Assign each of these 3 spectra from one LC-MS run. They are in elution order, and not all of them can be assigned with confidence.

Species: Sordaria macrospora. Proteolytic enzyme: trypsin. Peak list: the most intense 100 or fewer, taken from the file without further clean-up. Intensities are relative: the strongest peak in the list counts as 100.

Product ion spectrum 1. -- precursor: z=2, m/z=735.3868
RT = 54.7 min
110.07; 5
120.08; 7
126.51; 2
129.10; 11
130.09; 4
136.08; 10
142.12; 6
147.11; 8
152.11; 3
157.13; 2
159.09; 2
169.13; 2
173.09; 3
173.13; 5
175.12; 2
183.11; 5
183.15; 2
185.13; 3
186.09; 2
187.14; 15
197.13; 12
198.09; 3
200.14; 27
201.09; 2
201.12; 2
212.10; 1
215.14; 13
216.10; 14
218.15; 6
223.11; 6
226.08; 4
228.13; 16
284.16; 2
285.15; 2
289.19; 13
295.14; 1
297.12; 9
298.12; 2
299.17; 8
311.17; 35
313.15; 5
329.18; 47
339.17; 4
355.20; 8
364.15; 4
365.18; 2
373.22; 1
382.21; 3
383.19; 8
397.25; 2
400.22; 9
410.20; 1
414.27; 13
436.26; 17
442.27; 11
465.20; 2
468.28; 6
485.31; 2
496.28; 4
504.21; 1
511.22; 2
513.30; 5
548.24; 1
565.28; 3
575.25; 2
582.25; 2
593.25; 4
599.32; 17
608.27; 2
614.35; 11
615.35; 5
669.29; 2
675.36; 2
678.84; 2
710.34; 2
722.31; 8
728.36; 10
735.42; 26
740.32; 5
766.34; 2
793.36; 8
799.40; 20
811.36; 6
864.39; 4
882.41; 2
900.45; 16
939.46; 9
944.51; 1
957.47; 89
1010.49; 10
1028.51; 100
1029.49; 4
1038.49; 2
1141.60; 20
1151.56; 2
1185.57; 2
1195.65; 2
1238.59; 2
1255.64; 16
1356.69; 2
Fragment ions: 175.12 y1 +R, 728.36 y8, 957.47 y11 +TAG, 1255.64 y14 +ANL, 1356.69 y15 +T, 678.84 y15++, 215.14 b2 +LT, 400.22 b4 +AN, 513.30 b5 +L, 614.35 b6 +T, 939.46 y11-H2O, 1238.59 y14-NH3, 197.13 b2-H2O, 382.21 b4-H2O, 383.19 b4-NH3, 496.28 b5-NH3, 187.14 a2, 485.31 a5, 186.09 internal-AGG, 198.09 internal-GAS-H2O, 216.10 internal-GAS, 299.17 internal-ANL, 311.17 internal-NLT-H2O, 329.18 internal-NLT, 615.35 b6 13C
Rank 1: LTANLTAGGGASSPPR
How sure: 30%
Also possible: LTNALTAGGGASSPPR (confidence 30%)
Two adjacent residues could be the other way round.
Observed mass: 1468.759 Da

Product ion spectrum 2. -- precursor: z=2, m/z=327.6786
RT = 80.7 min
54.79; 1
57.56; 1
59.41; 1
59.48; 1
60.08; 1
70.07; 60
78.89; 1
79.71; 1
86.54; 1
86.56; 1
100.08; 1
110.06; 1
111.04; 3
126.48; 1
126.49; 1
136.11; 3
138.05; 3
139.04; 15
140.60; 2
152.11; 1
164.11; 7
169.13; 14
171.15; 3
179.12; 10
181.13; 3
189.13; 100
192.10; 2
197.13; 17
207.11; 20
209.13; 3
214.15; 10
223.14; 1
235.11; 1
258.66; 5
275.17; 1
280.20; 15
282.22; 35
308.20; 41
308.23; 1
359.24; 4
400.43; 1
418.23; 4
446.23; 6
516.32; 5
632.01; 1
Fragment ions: -
Rank 1: none found
Observed mass: 653.343 Da

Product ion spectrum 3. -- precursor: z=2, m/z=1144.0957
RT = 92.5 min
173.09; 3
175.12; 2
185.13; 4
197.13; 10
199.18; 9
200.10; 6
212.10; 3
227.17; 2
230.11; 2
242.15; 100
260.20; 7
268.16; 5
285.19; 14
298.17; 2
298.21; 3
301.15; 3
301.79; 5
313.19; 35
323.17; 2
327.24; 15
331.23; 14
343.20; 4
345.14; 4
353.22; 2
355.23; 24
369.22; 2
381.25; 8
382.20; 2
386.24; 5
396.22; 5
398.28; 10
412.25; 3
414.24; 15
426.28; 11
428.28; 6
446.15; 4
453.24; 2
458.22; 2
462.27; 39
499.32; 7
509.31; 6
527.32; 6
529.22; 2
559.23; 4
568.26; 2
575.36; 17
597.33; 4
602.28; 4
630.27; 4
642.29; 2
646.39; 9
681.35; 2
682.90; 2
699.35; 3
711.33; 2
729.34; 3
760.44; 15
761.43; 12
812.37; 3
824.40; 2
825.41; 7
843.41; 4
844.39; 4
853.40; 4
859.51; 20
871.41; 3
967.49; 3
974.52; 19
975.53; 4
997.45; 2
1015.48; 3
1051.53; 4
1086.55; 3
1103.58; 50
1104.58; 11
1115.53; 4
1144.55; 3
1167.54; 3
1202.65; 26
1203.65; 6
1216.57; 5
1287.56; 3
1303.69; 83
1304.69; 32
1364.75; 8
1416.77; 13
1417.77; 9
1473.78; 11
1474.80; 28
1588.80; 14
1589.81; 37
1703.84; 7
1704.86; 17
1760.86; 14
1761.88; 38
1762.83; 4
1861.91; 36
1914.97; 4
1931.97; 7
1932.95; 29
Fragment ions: -
Rank 1: unidentified
Observed mass: 2286.177 Da